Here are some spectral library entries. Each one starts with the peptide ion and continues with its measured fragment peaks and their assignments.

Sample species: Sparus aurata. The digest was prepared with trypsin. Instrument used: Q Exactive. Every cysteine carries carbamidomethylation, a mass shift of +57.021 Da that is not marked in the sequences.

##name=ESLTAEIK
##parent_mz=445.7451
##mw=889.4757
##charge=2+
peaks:
'86.097': 100 (immonium L/I)
'260.197': 28 (y2)
'147.113': 27 (y1)
'70.066': 24
'561.323': 22 (y5)
'359.028': 20
'460.276': 18 (y4)
'129.102': 17 (y1-H2O)
'171.076': 14
'173.092': 13 (internal TA)
'302.135': 13 (internal TAE)
'371.229': 11 (y3-H2O)
'84.081': 11 (immonium K-NH3)
'72.082': 11
'130.086': 11 (y1-NH3)
'102.055': 10 (a1)
'91.058': 9
'167.056': 8
'84.045': 8 (immonium E-H2O)
'126.055': 8
'74.061': 8 (immonium T)
'215.139': 7 (internal LT)
'199.071': 7 (b2-H2O)
'395.192': 6
'189.087': 6 (a2)
'173.129': 6 (internal SL-CO)
'415.218': 5 (internal LTAE)
'674.408': 5 (y6)
'197.128': 4 (internal LT-H2O)
'413.202': 4 (b4-H2O)
'266.149': 4
'201.087': 4 (internal AE)
'136.076': 3
'207.113': 3
'120.081': 3
'73.047': 3
'284.160': 3
'145.097': 3 (internal TA-CO)
'294.182': 3
'427.735': 3
'187.144': 3 (internal LT-CO)
'387.224': 3
'144.407': 2
'225.042': 2
'312.156': 2 (b3-H2O)
'389.239': 2 (y3)
'302.170': 2 (a3)
'157.097': 2
'217.081': 2 (b2)
'294.145': 2
'506.273': 2
'466.232': 2
'448.221': 2
'110.560': 2
'484.237': 2 (b5-H2O)
'531.401': 2
'438.233': 2
'618.325': 2
'691.671': 2
'149.045': 2
'201.123': 2 (internal SL)
'242.186': 2 (y2-H2O)
'406.620': 2
'391.012': 2
'130.050': 2
'181.061': 2
'509.977': 2
'304.230': 2
'790.227': 2
'173.056': 2
'155.081': 2 (internal TA-H2O)
'87.357': 2
'93.100': 2
'423.394': 2
'148.370': 2
'62.549': 2
'368.159': 1
'91.807': 1
'79.486': 1
'69.034': 1
'87.076': 1
'63.161': 1
'90.323': 1
Match confidence: near certain, 99%

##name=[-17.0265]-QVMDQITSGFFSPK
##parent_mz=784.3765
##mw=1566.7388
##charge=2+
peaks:
'870.435': 100 (y8)
'244.165': 46 (y2)
'983.517': 38 (y9)
'331.197': 33 (y3)
'457.174': 33 (b4)
'342.148': 33 (b3)
'769.387': 29 (y7)
'244.093': 26 (internal DQ)
'247.074': 25 (internal MD)
'375.133': 23 (internal MDQ)
'120.081': 20 (immonium F)
'863.389': 18
'474.203': 18 (internal VMDQ)
'682.355': 16 (y6)
'147.113': 13 (y1)
'129.102': 12 (y1-H2O)
'312.155': 10
'478.266': 10 (y4)
'393.175': 9 (internal TSGF)
'192.634': 9
'747.040': 9
'585.233': 9 (b5)
'411.168': 9
'579.781': 9
'799.364': 8 (b7)
'110.563': 8
'442.257': 8
'1530.672': 8
'196.553': 7
'267.394': 7
'856.071': 7
'226.155': 7 (y2-H2O)
'120.333': 7
'274.041': 7
'186.702': 7
'256.107': 7
'192.096': 7
'109.806': 7
'169.392': 7
'143.036': 7
'119.708': 6
'297.003': 6
'185.231': 6
'216.616': 6
'151.426': 6
Match confidence: near certain, 99%

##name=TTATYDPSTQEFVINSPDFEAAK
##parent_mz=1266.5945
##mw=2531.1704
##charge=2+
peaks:
'777.377': 100 (y7)
'1091.534': 81 (y10)
'978.448': 80 (y9)
'1879.916': 79 (y17)
'864.411': 41 (y8)
'256.129': 39 (b3-H2O)
'1190.604': 37 (y11)
'1337.670': 37 (y12)
'380.144': 34 (internal TYD)
'185.092': 33 (b2-H2O)
'357.175': 32 (b4-H2O)
'375.187': 30 (b4)
'289.186': 29 (y3)
'789.370': 24 (y14-NH3^2)
'1466.714': 24 (y13)
'1862.885': 22 (y17-NH3)
'658.265': 22
'1769.023': 21
'2314.151': 20
'543.244': 18 (internal PSTQE)
'1695.823': 18 (y15)
'560.766': 18
'620.339': 17
'442.251': 17
'1394.312': 17
'2194.452': 16
'690.306': 16 (internal PSTQEF)
'203.103': 16 (b2)
'635.266': 16 (b6-H2O)
'283.038': 16
'633.706': 15
'388.692': 15
'297.635': 15
'419.838': 14
'408.585': 14
'235.301': 14
'757.585': 14
'268.128': 13
'374.294': 13
'181.246': 13
'228.135': 12 (internal IN)
'178.057': 12
'176.090': 12
'183.210': 12
'184.646': 12
Match confidence: near certain, 99%

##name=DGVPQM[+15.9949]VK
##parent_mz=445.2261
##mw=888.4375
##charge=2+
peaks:
'359.028': 100
'72.081': 69 (immonium V)
'91.058': 32
'167.055': 29
'86.097': 20
'618.327': 15 (y5)
'554.328': 14 (y5-CH4SO)
'84.081': 13 (immonium K-NH3)
'70.066': 13 (immonium P)
'309.667': 12 (y5^2)
'129.102': 12 (y1-H2O)
'147.112': 10 (y1)
'73.047': 9
'110.071': 8
'341.017': 8
'173.055': 8 (b2)
'149.045': 8
'225.042': 8
'74.061': 8
'84.045': 7 (immonium Q-NH3)
'373.154': 6 (internal PQM[+15.9949])
'654.428': 6
'237.134': 6
'277.668': 6 (y5-CH4SO^2)
'197.128': 6
'226.118': 6
'342.996': 5
'130.086': 5 (y1-NH3)
'101.071': 4 (immonium Q)
'175.119': 4
'183.113': 4
'102.055': 4
'272.123': 4 (b3)
'244.129': 3 (a3)
'393.216': 3 (y3)
'120.081': 3
'324.985': 3
'166.061': 3
'329.219': 3 (y3-CH4SO)
'220.108': 3
'136.075': 3
'215.139': 3
'260.197': 3
'223.063': 2
'201.123': 2
'104.053': 2 (immonium M)
'145.061': 2 (a2)
'472.222': 2 (internal VPQM[+15.9949])
'115.087': 2
'91.061': 2
'299.060': 2
'227.102': 2
'429.089': 2
'173.092': 2
'145.097': 2
'159.076': 2
'503.265': 2 (y4-H2O)
'440.249': 2
'504.248': 2 (y4-NH3)
'228.135': 2
'227.022': 1
'88.040': 1 (a1)
'143.118': 1
'155.081': 1
'69.071': 1
'402.247': 1
'662.332': 1
'521.273': 1 (y4)
'531.289': 1
'274.754': 1
'442.721': 1
'301.152': 1 (y5-NH3^2)
'138.091': 1
'371.225': 1
'240.134': 1
'168.054': 1
'144.409': 1
'246.180': 1 (y2)
'309.155': 1
'418.824': 1
'127.050': 1
'268.200': 1
'544.226': 1
'188.682': 1
'100.076': 1
'141.065': 1
'773.385': 1
'71.551': 1
'200.543': 1
'91.597': 1
'79.971': 1
'226.108': 1
Match confidence: near certain, 99%